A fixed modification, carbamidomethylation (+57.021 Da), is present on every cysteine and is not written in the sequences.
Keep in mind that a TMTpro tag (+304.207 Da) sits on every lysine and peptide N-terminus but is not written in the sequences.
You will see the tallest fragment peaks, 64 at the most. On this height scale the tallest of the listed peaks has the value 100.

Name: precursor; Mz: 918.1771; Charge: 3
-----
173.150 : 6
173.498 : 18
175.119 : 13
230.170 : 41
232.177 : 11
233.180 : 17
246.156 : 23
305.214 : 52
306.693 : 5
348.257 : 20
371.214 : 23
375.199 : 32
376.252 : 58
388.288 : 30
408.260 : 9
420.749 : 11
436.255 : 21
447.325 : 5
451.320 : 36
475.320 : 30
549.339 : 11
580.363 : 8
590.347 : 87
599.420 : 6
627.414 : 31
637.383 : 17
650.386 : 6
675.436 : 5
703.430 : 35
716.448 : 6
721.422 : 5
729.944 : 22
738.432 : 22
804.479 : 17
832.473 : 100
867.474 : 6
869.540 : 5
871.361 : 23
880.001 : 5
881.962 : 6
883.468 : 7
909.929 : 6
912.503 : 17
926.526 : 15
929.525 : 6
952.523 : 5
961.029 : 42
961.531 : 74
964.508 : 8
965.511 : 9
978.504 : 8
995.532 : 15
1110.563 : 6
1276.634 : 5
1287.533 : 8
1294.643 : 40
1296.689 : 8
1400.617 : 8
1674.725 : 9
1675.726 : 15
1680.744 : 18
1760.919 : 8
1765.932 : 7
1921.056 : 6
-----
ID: AVDLEPPKPSDQETGEK, 99%
Mods: only the fixed ones
Molecular formula: C102[13C]21H201N23[15N]6O40
Mass error: -0.6 ppm
Matched intensity: 64%
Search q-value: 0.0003
Observed mass: 2751.509 Da
Residues the ladder does not order: P7-K8, P9-S10
Peak labels: [(305.214, "whole tag"), (348.257, "a1"), (376.252, "b1"), (447.325, "a2"), (451.320, "y1"), (475.320, "b2"), (580.363, "y2"), (590.347, "b3"), (627.414, "int(PPK)"), (637.383, "y3"), (675.436, "a4"), (703.430, "b4"), (729.944, "b8^2"), (738.432, "y4"), (804.479, "a5"), (832.473, "b5"), (867.474, "y5"), (912.503, "y11^2"), (926.526, "int(PPKPSD)"), (929.525, "b6"), (952.523, "y12-NH3^2"), (961.029, "y12^2"), (961.531, "y12^2 iso1"), (978.504, "y6-NH3"), (995.532, "y6"), (1110.563, "y7"), (1276.634, "y9-H2O"), (1294.643, "y9"), (1921.056, "y12")]
Likely co-fragmented peptide: MLTAQDMSYDEAR [z=2] - y1 175.119, y2 246.156, y3 375.199, b2 549.339, b3 650.386, b4 721.422, y7 871.361, b6 964.508

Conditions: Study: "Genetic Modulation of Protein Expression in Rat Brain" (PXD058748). The sample was prepared from Rattus norvegicus. Conditions of this sample: material: whole brain. The digest was prepared with trypsin. MS/MS on Orbitrap Fusion, fragmentation by HCD.